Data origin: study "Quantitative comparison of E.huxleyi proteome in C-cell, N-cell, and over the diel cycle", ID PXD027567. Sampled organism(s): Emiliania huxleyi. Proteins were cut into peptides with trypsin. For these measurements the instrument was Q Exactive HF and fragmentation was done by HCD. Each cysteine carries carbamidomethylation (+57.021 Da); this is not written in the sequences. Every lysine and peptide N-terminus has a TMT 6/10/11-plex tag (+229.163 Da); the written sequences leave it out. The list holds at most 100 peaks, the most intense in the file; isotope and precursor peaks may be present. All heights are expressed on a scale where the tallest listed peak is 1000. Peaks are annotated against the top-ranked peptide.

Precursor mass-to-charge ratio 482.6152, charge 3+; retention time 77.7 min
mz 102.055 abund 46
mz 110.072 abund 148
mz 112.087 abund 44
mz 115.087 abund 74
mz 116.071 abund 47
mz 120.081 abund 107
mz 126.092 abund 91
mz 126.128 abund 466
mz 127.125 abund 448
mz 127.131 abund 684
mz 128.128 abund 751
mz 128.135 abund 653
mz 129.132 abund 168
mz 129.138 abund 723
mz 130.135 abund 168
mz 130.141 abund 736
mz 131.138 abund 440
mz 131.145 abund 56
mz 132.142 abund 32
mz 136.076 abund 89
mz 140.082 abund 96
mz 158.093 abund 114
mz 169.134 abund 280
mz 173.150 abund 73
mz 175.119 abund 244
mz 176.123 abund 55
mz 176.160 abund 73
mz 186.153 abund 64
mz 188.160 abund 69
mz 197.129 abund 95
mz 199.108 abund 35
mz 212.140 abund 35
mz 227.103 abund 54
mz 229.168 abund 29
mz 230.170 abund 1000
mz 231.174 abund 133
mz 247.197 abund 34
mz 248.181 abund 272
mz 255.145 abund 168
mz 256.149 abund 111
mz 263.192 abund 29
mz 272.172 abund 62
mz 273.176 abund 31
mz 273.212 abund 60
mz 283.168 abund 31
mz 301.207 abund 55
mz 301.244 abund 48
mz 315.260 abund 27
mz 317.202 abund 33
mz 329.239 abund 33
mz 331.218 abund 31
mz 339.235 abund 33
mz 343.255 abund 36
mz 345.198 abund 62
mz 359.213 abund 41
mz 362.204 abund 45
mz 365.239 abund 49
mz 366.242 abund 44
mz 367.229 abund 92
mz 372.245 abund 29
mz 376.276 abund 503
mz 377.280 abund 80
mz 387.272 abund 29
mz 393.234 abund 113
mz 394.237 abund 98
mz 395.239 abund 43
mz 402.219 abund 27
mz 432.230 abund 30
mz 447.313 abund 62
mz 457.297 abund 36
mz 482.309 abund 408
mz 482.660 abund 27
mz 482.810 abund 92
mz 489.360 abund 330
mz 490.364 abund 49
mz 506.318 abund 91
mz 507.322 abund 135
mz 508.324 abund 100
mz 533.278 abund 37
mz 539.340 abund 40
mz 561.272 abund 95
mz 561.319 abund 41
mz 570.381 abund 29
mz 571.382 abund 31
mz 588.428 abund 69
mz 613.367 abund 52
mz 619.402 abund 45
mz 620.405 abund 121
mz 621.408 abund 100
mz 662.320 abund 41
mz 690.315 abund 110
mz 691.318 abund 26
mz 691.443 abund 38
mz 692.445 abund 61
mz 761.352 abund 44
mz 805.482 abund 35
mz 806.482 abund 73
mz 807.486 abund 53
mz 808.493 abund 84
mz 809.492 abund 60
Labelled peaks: y1 +K = 376.276, y2 +L = 489.360, y3 +V = 588.428, b1 +D = 345.198, b2 +S = 432.230, b3 +E = 561.272, b4 +E = 690.315, b5 +A = 761.352, a1 = 317.202, a3 = 533.278, a4 = 662.320, E immonium = 102.055, tag ion = 230.170, reporter = 126.128, reporter = 127.125, reporter = 127.131, reporter = 128.128, reporter = 128.135, reporter = 129.132, reporter = 129.138, reporter = 130.135, reporter = 130.141, reporter = 131.138, reporter = 131.145, reporter+i = 132.142, tag ion+i = 231.174, y1+i = 377.280, y2+i = 490.364, b4+i = 691.318
Candidates, best first: {"DSEEAPVLK": "confident"}
Modified residues: only the fixed ones | Monoisotopic mass: 1444.8179 Da | Share of listed intensity explained: 60% | Cleavages seen: 8 of 8 | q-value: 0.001 | From protein: GrpE protein homolog (EMIHUDRAFT_431117, R1EG44) | Residues whose order the peaks leave open: none